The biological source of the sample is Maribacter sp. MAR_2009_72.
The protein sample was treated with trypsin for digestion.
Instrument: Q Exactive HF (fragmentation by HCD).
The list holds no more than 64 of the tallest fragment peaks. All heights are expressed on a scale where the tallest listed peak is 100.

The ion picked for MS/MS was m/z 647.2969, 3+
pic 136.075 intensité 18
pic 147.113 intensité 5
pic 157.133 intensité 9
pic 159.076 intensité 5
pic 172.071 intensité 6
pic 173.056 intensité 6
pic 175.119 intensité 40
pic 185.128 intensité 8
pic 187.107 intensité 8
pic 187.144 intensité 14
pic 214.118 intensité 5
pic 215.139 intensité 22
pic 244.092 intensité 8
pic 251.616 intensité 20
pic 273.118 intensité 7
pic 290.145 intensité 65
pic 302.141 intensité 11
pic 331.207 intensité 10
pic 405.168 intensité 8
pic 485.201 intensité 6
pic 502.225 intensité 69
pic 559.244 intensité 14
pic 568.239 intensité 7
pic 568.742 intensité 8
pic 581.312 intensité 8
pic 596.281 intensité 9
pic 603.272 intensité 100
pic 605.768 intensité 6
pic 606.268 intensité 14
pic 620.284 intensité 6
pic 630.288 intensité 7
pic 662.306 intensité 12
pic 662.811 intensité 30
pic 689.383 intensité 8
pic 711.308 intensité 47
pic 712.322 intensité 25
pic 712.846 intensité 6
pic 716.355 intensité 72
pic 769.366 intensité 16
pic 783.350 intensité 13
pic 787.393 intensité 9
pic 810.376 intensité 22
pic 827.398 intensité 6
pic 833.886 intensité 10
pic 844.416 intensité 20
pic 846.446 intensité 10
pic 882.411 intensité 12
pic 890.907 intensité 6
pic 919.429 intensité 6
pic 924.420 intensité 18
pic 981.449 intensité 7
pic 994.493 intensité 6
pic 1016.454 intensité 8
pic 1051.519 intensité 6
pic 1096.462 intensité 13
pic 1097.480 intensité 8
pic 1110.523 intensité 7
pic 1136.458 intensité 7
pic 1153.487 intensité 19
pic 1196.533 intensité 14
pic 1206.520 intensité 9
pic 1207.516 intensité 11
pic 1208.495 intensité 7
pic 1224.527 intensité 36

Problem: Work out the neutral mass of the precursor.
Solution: (m/z − 1.00728) × 3 = 1938.869 Da.

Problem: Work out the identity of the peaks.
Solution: 175.119 y1, 290.145 y2, 405.168 y3, 502.225 y4, 251.616 y4²⁺, 603.272 y5, 302.141 y5²⁺, 716.355 y6, 787.393 y7, 844.416 y8, 1016.454 y10, 596.281 b4, 711.308 b5, 810.376 b6, 924.420 b7, 981.449 b8, 1096.462 b9, 1153.487 b10, 1224.527 b11, 273.118 y2-NH3, 485.201 y4-NH3, 1136.458 b10-NH3, 568.239 b10-H2O²⁺, 1206.520 b11-H2O, 1196.533 a11, 157.133 internal AI-CO, 172.071 internal NG, 173.056 internal GD, 185.128 internal AI, 187.144 internal IT-CO, 214.118 internal VN, 215.139 internal IT, 244.092 internal DGA, 136.075 imm Y, 568.742 b10-H2O²⁺ isotope, 1207.516 b11-H2O isotope

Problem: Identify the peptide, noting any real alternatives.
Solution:
  FRYEDVNGDGAITPDDR (99%)